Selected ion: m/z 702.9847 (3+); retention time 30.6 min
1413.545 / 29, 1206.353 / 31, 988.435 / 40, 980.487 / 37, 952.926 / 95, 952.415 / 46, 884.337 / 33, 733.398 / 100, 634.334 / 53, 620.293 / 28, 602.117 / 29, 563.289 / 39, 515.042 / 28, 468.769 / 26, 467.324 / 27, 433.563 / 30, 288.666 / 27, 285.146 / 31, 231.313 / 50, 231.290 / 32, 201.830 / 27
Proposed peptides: no peptide assigned
Neutral mass: 2105.932 Da

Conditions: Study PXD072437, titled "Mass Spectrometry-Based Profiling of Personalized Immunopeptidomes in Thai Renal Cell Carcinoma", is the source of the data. The sample under study is from Homo sapiens. The sample: material: kidney tumour tissue; clinical group: renal cell carcinoma; extract: HLA class I immunopeptides (W6/32 immunoprecipitation); fraction: 3. The peptides were not produced by a protease digestion step. Analysis was carried out on Q Exactive HF.